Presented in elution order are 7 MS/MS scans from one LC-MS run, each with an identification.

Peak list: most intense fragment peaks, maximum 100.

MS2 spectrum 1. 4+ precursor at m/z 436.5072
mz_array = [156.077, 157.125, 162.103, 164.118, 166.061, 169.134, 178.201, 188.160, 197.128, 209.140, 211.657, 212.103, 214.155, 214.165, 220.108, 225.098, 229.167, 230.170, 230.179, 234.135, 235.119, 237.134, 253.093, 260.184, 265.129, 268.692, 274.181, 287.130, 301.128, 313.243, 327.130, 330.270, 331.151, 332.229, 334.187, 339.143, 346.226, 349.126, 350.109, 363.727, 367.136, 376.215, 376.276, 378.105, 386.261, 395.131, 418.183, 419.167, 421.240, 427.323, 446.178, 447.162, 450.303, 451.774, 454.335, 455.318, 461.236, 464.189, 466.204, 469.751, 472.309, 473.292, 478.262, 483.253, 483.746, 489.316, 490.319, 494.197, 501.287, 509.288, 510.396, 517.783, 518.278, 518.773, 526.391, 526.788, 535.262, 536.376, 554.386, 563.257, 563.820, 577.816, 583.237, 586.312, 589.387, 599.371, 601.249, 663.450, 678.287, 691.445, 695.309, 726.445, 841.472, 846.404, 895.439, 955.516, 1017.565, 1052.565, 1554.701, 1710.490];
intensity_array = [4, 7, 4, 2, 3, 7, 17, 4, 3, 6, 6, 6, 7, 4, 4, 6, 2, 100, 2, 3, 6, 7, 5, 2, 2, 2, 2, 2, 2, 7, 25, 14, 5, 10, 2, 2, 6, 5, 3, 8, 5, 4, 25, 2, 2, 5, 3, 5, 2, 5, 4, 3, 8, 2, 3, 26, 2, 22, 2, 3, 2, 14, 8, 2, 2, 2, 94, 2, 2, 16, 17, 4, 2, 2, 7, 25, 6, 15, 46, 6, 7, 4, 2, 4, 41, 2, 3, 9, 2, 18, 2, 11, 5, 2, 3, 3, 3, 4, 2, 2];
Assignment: K[TMT6plex]PVHPNDHVNK[TMT6plex] 0.90 / [TMT6plex]-KPVHPNDHVNK[TMT6plex] 0.05
Species: Mus musculus
Assignments for the leading candidate:
- 169.134: internal PV-CO
- 197.128: internal PV
- 209.140: internal VH-CO
- 212.103: internal PN
- 225.098: internal DH-CO
- 230.170: whole tag
- 235.119: internal HP
- 237.134: internal VH
- 253.093: internal DH
- 268.692: b3-H2O++
- 327.130: internal PND
- 330.270: a1
- 334.187: internal PVH
- 346.226: b4++
- 363.727: y4++
- 367.136: internal NDH
- 376.276: y1
- 421.240: y5++
- 427.323: a2
- 451.774: b6++
- 455.318: b2
- 464.189: internal HPND
- 466.204: internal NDHV
- 469.751: y6-NH3++
- 472.309: y2-H2O
- 473.292: y2-NH3
- 478.262: y6++
- 490.319: y2
- 509.288: b7++
- 517.783: y7-H2O++
- 518.278: y7-NH3++
- 526.391: a3
- 526.788: y7++
- 536.376: b3-H2O
- 554.386: b3
- 563.257: internal PNDHV
- 577.816: b8++
- 586.312: y8-H2O++
- 589.387: y3
- 663.450: a4
- 691.445: b4
- 726.445: y4
- 841.472: y5
- 955.516: y6
- 1017.565: b7
- 1052.565: y7

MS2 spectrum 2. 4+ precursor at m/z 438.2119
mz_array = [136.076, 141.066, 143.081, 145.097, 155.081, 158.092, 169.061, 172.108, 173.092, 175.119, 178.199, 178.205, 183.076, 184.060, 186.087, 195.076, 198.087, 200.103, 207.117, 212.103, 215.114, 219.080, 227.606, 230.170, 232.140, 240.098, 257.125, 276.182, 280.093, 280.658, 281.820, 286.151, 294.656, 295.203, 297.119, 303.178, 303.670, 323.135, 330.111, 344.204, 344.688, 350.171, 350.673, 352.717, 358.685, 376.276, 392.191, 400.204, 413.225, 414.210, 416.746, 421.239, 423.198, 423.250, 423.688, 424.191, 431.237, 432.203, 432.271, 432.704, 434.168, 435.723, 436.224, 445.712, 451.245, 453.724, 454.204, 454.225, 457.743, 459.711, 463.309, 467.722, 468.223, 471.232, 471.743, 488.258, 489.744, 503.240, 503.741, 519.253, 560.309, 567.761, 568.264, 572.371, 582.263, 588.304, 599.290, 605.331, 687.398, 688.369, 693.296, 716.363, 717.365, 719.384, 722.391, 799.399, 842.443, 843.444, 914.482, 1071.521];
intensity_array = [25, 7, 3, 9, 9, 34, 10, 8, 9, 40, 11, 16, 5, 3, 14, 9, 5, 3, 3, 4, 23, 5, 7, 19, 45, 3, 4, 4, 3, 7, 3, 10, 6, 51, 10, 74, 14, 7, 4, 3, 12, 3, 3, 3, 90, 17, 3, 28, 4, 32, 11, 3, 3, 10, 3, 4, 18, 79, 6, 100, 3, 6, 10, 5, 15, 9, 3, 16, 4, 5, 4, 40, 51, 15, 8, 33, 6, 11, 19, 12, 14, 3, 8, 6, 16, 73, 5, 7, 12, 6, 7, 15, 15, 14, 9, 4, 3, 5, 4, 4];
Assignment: RFFHQM[Oxidation]AAEQGQAGR 0.99
Species: Mus musculus
Assignments:
- 143.081: internal AA
- 158.092: y1-NH3
- 172.108: internal QA-CO
- 175.119: y1
- 186.087: internal QG
- 200.103: internal QA
- 215.114: y2-NH3
- 219.080: internal M[Oxidation]A
- 232.140: y2
- 257.125: internal GQA
- 276.182: a2
- 286.151: y3-NH3
- 294.656: b4++
- 303.178: y3
- 350.171: b5-NH3++
- 358.685: b5++
- 413.225: y4-H2O
- 414.210: y4-NH3
- 423.198: b6-H2O++
- 423.250: a3
- 423.688: b6-NH3++
- 431.237: y4
- 432.203: b6++
- 451.245: b3
- 467.722: b7++
- 471.232: y5-NH3
- 488.258: y5
- 503.240: b8++
- 560.309: a4
- 567.761: b9++
- 588.304: b4
- 599.290: y6-NH3
- 688.369: a5
- 716.363: b5
- 799.399: b6-CH4SO

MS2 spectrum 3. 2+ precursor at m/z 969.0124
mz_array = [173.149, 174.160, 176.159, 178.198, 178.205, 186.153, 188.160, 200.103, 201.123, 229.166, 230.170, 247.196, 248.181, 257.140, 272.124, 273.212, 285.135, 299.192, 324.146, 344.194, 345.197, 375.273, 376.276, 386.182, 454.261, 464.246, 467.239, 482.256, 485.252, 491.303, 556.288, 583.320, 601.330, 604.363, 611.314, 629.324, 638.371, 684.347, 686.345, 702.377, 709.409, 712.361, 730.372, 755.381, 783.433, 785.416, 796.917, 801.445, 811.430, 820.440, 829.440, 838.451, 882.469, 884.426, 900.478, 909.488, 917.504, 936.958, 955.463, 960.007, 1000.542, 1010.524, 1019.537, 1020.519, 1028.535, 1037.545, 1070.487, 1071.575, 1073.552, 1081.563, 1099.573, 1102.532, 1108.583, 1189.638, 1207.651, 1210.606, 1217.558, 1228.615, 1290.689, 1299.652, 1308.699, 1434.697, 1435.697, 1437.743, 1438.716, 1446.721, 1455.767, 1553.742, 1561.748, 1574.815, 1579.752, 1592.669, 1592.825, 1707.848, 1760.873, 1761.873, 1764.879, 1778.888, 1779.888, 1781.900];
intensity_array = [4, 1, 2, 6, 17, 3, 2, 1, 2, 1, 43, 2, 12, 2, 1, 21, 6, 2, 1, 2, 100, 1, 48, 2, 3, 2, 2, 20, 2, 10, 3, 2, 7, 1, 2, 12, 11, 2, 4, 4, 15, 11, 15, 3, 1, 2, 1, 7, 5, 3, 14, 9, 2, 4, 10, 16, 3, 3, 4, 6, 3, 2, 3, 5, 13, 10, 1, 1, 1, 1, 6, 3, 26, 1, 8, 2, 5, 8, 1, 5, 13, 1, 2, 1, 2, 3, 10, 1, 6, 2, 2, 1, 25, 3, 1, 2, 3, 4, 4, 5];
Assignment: [TMT6plex]-N[Deamidated]HFTVAQAEAFDK[TMT6plex] 0.99
Assignments:
- 200.103: internal AQ
- 201.123: internal TV
- 230.170: whole tag
- 257.140: internal HF-CO
- 272.124: internal AEA
- 285.135: internal HF
- 345.197: b1
- 376.276: y1
- 386.182: internal HFT
- 454.261: a2
- 464.246: b2-H2O
- 482.256: b2
- 485.252: internal HFTV
- 491.303: y2
- 601.330: a3
- 611.314: b3-H2O
- 629.324: b3
- 638.371: y3
- 702.377: a4
- 709.409: y4
- 712.361: b4-H2O
- 730.372: b4
- 796.917: y12++
- 801.445: a5
- 811.430: b5-H2O
- 820.440: y5-H2O
- 829.440: b5
- 838.451: y5
- 882.469: b6-H2O
- 900.478: b6
- 909.488: y6
- 960.007: precursor-H2O++
- 1000.542: a7
- 1010.524: b7-H2O
- 1019.537: y7-H2O
- 1020.519: y7-NH3
- 1028.535: b7
- 1037.545: y7
- 1071.575: a8
- 1081.563: b8-H2O
- 1099.573: b8
- 1108.583: y8
- 1189.638: y9-H2O
- 1207.651: y9
- 1210.606: b9-H2O
- 1228.615: b9
- 1290.689: y10-H2O
- 1299.652: b10
- 1308.699: y10
- 1446.721: b11
- 1455.767: y11
- 1561.748: b12
- 1574.815: y12-H2O
- 1592.825: y12

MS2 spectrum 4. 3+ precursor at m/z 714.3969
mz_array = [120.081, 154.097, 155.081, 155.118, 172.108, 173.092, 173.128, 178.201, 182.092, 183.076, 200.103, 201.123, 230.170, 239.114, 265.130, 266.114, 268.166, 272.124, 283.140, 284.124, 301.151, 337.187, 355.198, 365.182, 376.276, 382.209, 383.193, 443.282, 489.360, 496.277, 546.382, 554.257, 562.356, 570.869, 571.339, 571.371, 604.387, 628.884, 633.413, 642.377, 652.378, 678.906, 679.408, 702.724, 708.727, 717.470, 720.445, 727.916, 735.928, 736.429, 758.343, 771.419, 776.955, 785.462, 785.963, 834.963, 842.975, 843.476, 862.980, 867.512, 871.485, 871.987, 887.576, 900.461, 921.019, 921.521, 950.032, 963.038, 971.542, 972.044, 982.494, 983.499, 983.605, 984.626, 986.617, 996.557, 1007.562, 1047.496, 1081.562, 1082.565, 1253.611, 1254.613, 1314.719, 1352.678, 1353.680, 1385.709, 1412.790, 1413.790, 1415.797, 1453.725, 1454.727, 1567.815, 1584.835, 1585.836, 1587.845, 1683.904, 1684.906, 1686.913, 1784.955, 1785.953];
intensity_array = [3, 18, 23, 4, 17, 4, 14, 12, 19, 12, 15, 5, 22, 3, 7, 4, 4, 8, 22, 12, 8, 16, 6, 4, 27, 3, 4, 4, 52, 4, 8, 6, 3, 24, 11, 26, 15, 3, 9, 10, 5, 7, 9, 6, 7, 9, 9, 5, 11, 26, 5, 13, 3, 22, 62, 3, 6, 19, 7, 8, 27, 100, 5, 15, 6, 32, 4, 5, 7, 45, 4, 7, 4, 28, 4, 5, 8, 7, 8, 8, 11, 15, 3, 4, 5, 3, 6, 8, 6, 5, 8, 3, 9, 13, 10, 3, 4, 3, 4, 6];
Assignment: QATVGDVNTDRPGLLDLK[TMT6plex] 0.99
Species: Mus musculus
Assignments:
- 172.108: a2
- 182.092: b2-H2O
- 183.076: b2-NH3
- 200.103: b2
- 230.170: whole tag
- 268.166: internal PGL
- 272.124: internal VGD
- 283.140: b3-H2O
- 284.124: b3-NH3
- 301.151: b3
- 376.276: y1
- 382.209: b4-H2O
- 383.193: b4-NH3
- 489.360: y2
- 496.277: internal PGLLD
- 554.257: b6-H2O
- 562.356: y8-NH3++
- 570.869: y8++
- 571.371: y8++ isotope
- 604.387: y3
- 678.906: y10++
- 679.408: y10++ isotope
- 708.727: precursor-NH3+++
- 717.470: y4
- 735.928: y11++
- 776.955: y12-NH3++
- 785.462: y12++
- 842.975: y13++
- 862.980: y14-NH3++
- 871.485: y14++
- 887.576: y6
- 921.019: y15++
- 963.038: y16-NH3++
- 971.542: y16++
- 984.626: y7
- 1254.613: b12

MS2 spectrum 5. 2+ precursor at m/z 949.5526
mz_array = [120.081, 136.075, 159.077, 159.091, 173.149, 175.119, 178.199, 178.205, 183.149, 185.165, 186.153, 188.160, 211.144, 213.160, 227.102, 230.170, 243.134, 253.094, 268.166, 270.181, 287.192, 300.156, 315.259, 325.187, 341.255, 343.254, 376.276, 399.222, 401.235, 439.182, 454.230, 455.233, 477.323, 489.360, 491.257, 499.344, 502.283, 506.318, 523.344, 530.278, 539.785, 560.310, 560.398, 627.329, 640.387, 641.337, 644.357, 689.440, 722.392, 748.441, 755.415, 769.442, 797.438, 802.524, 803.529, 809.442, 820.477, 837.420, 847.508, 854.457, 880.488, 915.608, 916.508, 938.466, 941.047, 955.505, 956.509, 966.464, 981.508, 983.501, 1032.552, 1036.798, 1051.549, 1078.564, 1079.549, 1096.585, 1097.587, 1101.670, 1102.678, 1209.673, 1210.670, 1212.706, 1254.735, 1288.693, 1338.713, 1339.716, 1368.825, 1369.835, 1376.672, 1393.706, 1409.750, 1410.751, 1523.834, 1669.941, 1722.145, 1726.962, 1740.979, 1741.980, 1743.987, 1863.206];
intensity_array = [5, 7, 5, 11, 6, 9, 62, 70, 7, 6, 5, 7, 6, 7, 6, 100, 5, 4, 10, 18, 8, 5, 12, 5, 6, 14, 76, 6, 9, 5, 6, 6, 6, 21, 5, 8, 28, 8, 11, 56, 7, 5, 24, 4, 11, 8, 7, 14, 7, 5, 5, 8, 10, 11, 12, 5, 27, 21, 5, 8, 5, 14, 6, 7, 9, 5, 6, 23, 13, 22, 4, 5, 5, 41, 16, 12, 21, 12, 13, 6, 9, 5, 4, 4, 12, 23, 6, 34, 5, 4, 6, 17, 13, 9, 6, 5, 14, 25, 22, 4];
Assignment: [TMT6plex]-GGGEPK[Acetyl]GELLEAIK[TMT6plex] 0.90
Species: Mus musculus
Assignments:
- 230.170: whole tag
- 287.192: b1
- 300.156: internal GEL
- 325.187: internal PK[Acetyl]G
- 376.276: y1
- 401.235: b3
- 454.230: internal GEPK[Acetyl]
- 489.360: y2
- 502.283: a4
- 530.278: b4
- 539.785: b9-H2O++
- 560.398: y3
- 627.329: b5
- 689.440: y4
- 769.442: y12-NH3++
- 797.438: b6
- 802.524: y5
- 854.457: b7
- 915.608: y6
- 941.047: precursor-NH3++
- 955.505: a8
- 956.509: a8 isotope
- 983.501: b8
- 1079.549: b9-NH3
- 1096.585: b9
- 1101.670: y8
- 1102.678: y8 isotope
- 1209.673: b10
- 1210.670: b10 isotope
- 1338.713: b11
- 1368.825: y10
- 1409.750: b12

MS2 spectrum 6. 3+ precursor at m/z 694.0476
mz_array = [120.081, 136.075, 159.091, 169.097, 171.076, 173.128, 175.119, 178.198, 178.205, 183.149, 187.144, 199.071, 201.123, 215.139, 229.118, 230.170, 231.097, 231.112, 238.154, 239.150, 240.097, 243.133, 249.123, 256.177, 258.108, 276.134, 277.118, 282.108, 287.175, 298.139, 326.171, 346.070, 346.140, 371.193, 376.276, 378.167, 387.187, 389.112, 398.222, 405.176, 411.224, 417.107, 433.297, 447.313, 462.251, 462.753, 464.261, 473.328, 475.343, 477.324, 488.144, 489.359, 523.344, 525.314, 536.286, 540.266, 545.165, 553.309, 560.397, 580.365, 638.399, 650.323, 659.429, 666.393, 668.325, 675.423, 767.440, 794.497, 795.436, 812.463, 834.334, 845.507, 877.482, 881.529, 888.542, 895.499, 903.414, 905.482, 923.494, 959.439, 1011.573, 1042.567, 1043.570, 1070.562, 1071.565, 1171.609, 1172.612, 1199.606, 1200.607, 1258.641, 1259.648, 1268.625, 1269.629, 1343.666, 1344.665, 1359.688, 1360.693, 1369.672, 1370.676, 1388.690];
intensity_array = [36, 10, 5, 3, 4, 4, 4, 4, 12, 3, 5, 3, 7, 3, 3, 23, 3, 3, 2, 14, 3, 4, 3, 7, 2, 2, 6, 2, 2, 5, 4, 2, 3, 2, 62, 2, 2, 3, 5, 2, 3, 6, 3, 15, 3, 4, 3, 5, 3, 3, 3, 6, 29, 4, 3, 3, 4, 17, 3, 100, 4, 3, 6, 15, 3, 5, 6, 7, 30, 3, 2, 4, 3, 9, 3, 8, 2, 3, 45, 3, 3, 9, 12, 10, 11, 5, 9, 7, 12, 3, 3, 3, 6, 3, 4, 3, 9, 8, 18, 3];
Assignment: VRPAELEQFESTIGFK[TMT6plex] 0.99
Species: Mus musculus
Assignments:
- 120.081: b2-NH3++
- 169.097: internal PA
- 187.144: internal TI-CO
- 215.139: internal TI
- 230.170: whole tag
- 239.150: b2-NH3
- 240.097: internal EQ-H2O
- 243.133: internal EL
- 249.123: internal FE-CO
- 256.177: b2
- 258.108: internal EQ
- 276.134: internal QF
- 277.118: internal FE
- 298.139: internal PAE
- 371.193: internal LEQ
- 376.276: y1
- 398.222: b7++
- 405.176: internal EQF
- 411.224: internal PAEL
- 462.251: b8++
- 523.344: y2
- 525.314: a5
- 536.286: b5-NH3
- 540.266: internal PAELE
- 553.309: b5
- 580.365: y3
- 638.399: a6
- 666.393: b6
- 668.325: internal PAELEQ
- 767.440: a7
- 794.497: y5
- 795.436: b7
- 881.529: y6
- 895.499: a8
- 905.482: b8-H2O
- 923.494: b8
- 1042.567: a9
- 1070.562: b9
- 1071.565: b9 isotope
- 1171.609: a10
- 1199.606: b10
- 1268.625: b11-H2O
- 1369.672: b12-H2O

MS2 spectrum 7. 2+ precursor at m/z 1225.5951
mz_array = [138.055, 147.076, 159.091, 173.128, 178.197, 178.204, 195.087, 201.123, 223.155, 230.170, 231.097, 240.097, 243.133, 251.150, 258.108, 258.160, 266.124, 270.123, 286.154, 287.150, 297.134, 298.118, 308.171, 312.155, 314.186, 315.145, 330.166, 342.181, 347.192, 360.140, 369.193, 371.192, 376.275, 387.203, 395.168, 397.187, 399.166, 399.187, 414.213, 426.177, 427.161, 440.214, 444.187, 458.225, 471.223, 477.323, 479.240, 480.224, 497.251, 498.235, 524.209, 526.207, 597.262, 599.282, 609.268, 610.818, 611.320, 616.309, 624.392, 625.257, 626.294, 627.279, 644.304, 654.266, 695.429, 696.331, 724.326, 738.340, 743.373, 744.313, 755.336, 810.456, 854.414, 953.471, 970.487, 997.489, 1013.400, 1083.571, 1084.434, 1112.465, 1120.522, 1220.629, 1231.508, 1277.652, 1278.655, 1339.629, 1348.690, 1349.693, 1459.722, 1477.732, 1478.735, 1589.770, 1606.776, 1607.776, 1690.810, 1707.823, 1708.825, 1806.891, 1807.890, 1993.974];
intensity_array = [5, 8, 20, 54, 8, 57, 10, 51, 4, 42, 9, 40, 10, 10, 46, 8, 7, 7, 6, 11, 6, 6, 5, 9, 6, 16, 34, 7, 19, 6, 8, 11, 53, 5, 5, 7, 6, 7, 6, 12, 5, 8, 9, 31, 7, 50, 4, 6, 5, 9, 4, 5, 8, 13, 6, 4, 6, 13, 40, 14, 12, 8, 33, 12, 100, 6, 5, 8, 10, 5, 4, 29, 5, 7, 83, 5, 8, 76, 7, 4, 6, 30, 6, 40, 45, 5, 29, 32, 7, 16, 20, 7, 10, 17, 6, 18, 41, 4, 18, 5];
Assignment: SLEQWVTEEAGHLC[Carbamidomethyl]DAFTK[TMT6plex] 0.99
Species: Mus musculus
Assignments:
- 159.091: Imm-W
- 173.128: a2
- 195.087: internal GH
- 201.123: b2
- 223.155: internal HL-CO
- 230.170: whole tag
- 231.097: internal TE
- 240.097: internal EQ-H2O
- 243.133: internal LE
- 251.150: internal HL
- 258.108: internal EQ
- 258.160: internal WV-CO
- 266.124: internal AGH
- 286.154: internal WV
- 287.150: internal QW-CO
- 308.171: internal GHL
- 312.155: b3-H2O
- 315.145: internal QW
- 330.166: b3
- 360.140: internal TEE
- 369.193: internal WVT-H2O
- 371.192: internal LEQ
- 376.275: y1
- 387.203: internal WVT
- 395.168: internal EAGH
- 414.213: internal QWV
- 426.177: internal EQW-H2O
- 440.214: b4-H2O
- 444.187: internal EQW
- 458.225: b4
- 477.323: y2
- 526.207: internal HLC[Carbamidomethyl]D
- 616.309: a5
- 624.392: y3
- 626.294: b5-H2O
- 627.279: b5-NH3
- 644.304: b5
- 695.429: y4
- 743.373: b6
- 810.456: y5
- 854.414: y13++
- 970.487: y6
- 1083.571: y7
- 1220.629: y8
- 1277.652: y9
- 1278.655: y9 isotope
- 1348.690: y10
- 1349.693: y10 isotope
- 1459.722: y11-H2O
- 1477.732: y11
- 1478.735: y11 isotope
- 1606.776: y12
- 1607.776: y12 isotope
- 1707.823: y13
- 1806.891: y14

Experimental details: The sample was taken from Mus musculus. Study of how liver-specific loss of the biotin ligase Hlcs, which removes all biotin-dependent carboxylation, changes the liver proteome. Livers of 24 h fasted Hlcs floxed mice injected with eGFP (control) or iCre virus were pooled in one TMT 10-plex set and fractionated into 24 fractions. Recorded for this sample: run type: fraction series; material: liver; genotype: Hlcs floxed; time: 24 h fasted; tmt mix: eGFP-injected control and iCre-injected Hlcs liver knockout; fraction: 14. Digestion enzyme: trypsin. Setup: Orbitrap Fusion Lumos, HCD.